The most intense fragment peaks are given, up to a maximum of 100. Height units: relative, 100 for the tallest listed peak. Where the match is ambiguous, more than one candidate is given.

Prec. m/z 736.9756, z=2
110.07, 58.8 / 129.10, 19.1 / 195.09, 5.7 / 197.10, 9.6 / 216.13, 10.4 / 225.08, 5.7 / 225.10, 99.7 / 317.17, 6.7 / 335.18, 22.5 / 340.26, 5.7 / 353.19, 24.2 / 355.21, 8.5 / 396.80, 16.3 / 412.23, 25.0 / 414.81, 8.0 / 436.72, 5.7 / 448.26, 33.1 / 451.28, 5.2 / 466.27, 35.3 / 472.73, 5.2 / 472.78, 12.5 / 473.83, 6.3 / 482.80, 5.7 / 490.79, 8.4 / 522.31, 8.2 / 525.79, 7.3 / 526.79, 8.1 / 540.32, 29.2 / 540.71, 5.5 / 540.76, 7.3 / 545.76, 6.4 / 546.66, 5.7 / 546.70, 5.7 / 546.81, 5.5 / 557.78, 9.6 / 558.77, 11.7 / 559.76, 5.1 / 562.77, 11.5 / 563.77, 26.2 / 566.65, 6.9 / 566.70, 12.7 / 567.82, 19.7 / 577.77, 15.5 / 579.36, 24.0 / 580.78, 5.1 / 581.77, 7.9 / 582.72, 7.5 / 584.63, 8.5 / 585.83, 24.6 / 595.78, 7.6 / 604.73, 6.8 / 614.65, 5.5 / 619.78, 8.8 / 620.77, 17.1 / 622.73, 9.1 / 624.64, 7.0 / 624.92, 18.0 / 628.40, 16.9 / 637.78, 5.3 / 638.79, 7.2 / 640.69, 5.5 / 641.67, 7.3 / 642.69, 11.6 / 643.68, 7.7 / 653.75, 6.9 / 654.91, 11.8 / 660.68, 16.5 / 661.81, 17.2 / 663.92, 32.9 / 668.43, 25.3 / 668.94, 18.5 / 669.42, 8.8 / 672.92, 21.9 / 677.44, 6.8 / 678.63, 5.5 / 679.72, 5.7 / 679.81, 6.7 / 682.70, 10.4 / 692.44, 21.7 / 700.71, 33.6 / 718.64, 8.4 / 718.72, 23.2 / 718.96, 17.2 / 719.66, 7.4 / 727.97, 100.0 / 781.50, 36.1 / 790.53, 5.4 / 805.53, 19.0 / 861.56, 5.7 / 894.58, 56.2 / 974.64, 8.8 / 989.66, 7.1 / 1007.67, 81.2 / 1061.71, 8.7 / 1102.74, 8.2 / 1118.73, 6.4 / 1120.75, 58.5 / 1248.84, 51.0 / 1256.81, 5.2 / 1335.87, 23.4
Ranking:
1. HSKIIIIKKGHAK [99%]
PTMs: none; Mass error: +1.0 ppm; From protein: Insulin-like growth factor-binding protein 3 (IGFBP3, P17936); Measured neutral mass: 1471.937 Da; Stretches of unproven order: none
Marked peaks:
| m/z | ion |
|---|---|
| 110.07 | H immonium |
| 129.10 | y1-H2O |
| 195.09 | internal-GH |
| 197.10 | a2 |
| 216.13 | internal-SK |
| 225.10 | b2 |
| 335.18 | b3-H2O |
| 340.26 | internal-III |
| 353.19 | b3 |
| 355.21 | y3 |
| 412.23 | y4 |
| 448.26 | b4-H2O |
| 451.28 | internal-KKGH |
| 466.27 | b4 |
| 540.32 | y5 |
| 579.36 | b5 |
| 624.92 | y11 2+ |
| 628.40 | b11 2+ |
| 654.91 | b12-H2O 2+ |
| 663.92 | b12 2+ |
| 692.44 | b6 |
| 727.97 | prec-H2O 2+ |
| 781.50 | y7 |
| 805.53 | b7 |
| 894.58 | y8 |
| 1007.67 | y9 |
| 1061.71 | b9 |
| 1118.73 | b10 |
| 1120.75 | y10 |
| 1248.84 | y11 |
| 1335.87 | y12 |

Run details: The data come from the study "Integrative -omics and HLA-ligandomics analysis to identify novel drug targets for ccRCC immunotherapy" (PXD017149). The sample was prepared from Homo sapiens. Sample details: material: tumor tissue; clinical group: clear cell renal cell carcinoma; extract: HLA class II peptides (Tü39 and L243 immunoprecipitation). The spectra come from peptides that were not subjected to protease digestion. The measurements used LTQ Orbitrap as the mass spectrometer and HCD for fragmentation.